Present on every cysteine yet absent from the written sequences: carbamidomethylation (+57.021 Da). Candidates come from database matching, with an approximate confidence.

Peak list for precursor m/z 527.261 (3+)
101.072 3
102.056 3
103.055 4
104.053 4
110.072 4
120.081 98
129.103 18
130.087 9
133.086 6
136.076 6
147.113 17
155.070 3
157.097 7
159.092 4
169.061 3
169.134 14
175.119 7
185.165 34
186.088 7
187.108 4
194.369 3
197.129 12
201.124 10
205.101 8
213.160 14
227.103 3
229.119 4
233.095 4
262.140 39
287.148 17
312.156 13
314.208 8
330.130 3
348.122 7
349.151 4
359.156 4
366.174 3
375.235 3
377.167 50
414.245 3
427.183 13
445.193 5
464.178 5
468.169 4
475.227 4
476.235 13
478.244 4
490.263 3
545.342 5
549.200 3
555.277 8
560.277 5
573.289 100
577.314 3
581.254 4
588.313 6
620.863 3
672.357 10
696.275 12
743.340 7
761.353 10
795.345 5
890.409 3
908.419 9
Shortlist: {"IVTMDSNFVPVN[+0.9840]DK": "very high, 99%"}
Mods: deamidation on N12 | Calculated mass: 1578.7600 Da | Explained intensity: 80% | Bond coverage: 10 of 13 | From protein: Alpha-2-macroglobulin-like protein 1 (A2ML1, A8K2U0) | Residues: 141-154 | Measured neutral mass: 1578.761 Da | Residues whose order the peaks leave open: I1-V2, M4-D5, S6-N7
Peak identities: 147.113 y1 | 262.140 y2 | 377.167 y3 | 476.235 y4 | 573.289 y5 | 287.148 y5^2 | 672.357 y6 | 213.160 b2 | 314.208 b3 | 560.277 b5 | 761.353 b7 | 908.419 b8 | 129.103 y1-H2O | 130.087 y1-NH3 | 359.156 y3-H2O | 555.277 y5-H2O | 743.340 b7-H2O | 890.409 b8-H2O | 185.165 a2 | 169.134 internal-VP-CO | 197.129 internal-VP | 201.124 internal-VT | 205.101 internal-TM-CO | 233.095 internal-TM | 312.156 internal-PVN[+0.9840] | 330.130 internal-VN[+0.9840]D | 348.122 internal-TMD | 349.151 internal-SNF | 427.183 internal-PVN[+0.9840]D | 464.178 internal-DSNF | 104.053 immonium M | 120.081 immonium F

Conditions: Species: Homo sapiens. Recorded for this sample: material: saliva; clinical group: healthy; fraction: 5. Proteins were cut into peptides with trypsin. Peptide fragmentation: HCD.